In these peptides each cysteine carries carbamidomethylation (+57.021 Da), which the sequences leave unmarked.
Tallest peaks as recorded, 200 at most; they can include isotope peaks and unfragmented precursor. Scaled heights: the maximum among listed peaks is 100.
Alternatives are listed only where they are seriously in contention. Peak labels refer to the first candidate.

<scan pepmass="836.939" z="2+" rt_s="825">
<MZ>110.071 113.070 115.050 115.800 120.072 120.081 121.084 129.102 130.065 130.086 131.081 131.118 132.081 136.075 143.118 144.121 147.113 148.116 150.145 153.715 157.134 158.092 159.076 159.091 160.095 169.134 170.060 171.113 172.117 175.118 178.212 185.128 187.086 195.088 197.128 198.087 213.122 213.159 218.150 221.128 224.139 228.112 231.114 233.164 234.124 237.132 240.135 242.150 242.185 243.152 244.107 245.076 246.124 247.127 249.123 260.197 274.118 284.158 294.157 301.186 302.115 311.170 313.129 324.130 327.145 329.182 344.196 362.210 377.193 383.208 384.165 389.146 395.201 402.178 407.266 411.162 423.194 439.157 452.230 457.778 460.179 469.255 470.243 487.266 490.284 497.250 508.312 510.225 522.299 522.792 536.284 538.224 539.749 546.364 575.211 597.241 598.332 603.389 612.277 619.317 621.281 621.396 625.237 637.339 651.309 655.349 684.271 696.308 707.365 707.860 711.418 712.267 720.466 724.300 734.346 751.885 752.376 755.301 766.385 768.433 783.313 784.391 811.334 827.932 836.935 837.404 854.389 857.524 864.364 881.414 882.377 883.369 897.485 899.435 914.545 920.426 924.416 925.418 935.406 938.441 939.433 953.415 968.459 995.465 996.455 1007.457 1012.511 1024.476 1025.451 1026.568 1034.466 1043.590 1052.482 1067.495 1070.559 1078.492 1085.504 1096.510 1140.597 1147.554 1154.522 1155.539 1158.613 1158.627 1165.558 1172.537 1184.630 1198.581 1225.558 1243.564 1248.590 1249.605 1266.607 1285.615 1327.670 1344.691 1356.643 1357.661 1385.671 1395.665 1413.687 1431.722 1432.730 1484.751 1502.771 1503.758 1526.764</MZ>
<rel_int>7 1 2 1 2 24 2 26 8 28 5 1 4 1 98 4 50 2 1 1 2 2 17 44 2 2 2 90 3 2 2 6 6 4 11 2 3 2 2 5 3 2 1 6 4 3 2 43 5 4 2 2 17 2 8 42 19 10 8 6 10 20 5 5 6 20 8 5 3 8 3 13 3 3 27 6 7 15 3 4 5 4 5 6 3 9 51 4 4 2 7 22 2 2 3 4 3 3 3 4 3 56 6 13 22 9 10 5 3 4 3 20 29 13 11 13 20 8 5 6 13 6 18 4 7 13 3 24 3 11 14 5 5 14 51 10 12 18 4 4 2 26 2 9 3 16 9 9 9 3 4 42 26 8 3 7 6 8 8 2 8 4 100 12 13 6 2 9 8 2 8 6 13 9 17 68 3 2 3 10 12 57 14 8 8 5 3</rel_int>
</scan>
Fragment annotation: y1 +K 147.113, y2 +L 260.197, y3 +F 407.266, y4 +T 508.312, y5 +L 621.396, y6 +V 720.466, y7 +H 857.524, y8 +G 914.545, y8^2+ 457.778, y9 +E 1043.590, y9^2+ 522.299, y10 +D 1158.613, y11 +W 1344.691, y12 +S 1431.722, y13 +A 1502.771, y13^2+ 751.885, b2 +GL 171.113, b3 +A 242.150, b4 +S 329.182, b9 953.415, b10 +V 1052.482, b11 +L 1165.558, b12 +T 1266.607, b13 +F 1413.687, b14 +L 1526.764, y1-18 129.102, y1-17 130.086, y2-18 242.185, y5-18 603.389, y9-17 1026.568, y10-18 1140.597, y11-17 1327.670, y12-18^2+ 707.365, y12-17^2+ 707.860, y13-18 1484.751, b3-18 224.139, b4-18 311.170, b5-18 497.250, b6-18 612.277, b9-18 935.406, b10-18 1034.466, b11-18 1147.554, b12-18 1248.590, b13-18 1395.665, a2 143.118, a4 301.186, a9 925.418, prec-18^2+ 827.932, prec^2+ 836.935, int. AS-28 131.081, int. LA-28 157.134, int. AS 159.076, int. LA 185.128, int. GH 195.088, int. VL 213.159, int. TF-28 221.128, int. TF-18 231.114, int. HV 237.132, int. DE 245.076, int. SW-28 246.124, int. TF 249.123, int. SW 274.118, int. GHV 294.157, int. WD 302.115, int. EGH 324.130, int. LTF-18 344.196, int. LTF 362.210, int. SWD 389.146, int. DEGH 439.157, int. ASWD 460.179, imm(H) 110.071, imm(F) 120.081, imm(W) 159.091, imm(F) 13C 121.084, a2 13C 144.121, y1 13C 148.116, imm(W) 13C 160.095, b2 13C 172.117, b3 13C 243.152, int. SW-28 13C 247.127, y12 13C 1432.730
Possible peptides: {"GLASWDEGHVLTFLK": 0.99}
Formula: C78H117N19O22
Calculated monoisotopic mass: 1671.8621 Da
Share of listed intensity explained: 69%
Bond coverage: 13 of 14
Measured neutral mass: 1671.863 Da

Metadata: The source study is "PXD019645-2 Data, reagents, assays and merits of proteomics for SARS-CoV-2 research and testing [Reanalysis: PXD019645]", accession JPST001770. enzyme=trypsin. These spectra were measured on Orbitrap Fusion Lumos.